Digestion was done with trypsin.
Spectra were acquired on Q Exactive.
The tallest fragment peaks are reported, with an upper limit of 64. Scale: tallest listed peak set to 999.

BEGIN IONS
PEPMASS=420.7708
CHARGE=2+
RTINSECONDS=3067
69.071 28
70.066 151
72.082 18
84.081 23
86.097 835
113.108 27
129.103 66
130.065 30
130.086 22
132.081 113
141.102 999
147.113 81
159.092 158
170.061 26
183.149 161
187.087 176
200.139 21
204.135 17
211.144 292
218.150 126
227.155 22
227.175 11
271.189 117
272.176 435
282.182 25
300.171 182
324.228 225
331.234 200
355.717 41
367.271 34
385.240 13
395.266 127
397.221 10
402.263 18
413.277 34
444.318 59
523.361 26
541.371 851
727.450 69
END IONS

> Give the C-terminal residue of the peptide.
The residue is lysine (K).

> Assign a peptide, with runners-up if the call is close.
IWPLLAK (high)

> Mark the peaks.
70.07  Imm-P
84.08  Imm-K-NH3
86.10  Imm-L/I
129.10  y_1-H2O
130.09  y_1-NH3
147.11  y_1
159.09  Imm-W
183.15  internal-PL-CO
200.14  y_2-H2O
211.14  internal-PL
218.15  y_2
227.18  internal-LL
271.19  y_5 2+
272.18  a_2
300.17  b_2
324.23  internal-PLL
331.23  y_3
355.72  y_6-NH3 2+
395.27  internal-PLLA
397.22  b_3
444.32  y_4
541.37  y_5
727.45  y_6

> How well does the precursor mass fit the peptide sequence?
That is an error of +0.2 ppm, since the calculated m/z is 420.7707.